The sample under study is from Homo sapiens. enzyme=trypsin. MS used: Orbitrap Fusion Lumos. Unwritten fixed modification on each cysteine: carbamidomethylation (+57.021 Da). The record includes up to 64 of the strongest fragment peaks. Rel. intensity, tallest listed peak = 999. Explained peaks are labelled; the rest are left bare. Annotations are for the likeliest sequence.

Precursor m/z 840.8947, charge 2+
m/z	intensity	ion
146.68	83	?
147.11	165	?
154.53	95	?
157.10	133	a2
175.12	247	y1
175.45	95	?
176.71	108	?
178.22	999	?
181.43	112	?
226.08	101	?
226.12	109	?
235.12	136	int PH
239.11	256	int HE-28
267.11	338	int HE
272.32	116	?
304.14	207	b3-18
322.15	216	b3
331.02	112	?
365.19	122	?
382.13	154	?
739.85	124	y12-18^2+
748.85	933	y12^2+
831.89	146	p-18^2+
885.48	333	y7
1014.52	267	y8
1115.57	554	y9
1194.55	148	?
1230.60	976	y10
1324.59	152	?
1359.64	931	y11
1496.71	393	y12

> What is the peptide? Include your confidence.
SPHEDTESFTVYLR
Estimated confidence: 99%

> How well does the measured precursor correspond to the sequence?
Expected m/z 840.8968; deviation -2.5 ppm.

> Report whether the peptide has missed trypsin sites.
Zero missed sites.

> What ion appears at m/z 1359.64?
Ion: y11. m/z: 1359.64. Corresponds to the last 11 residues (EDTESFTVYLR), charge 1+.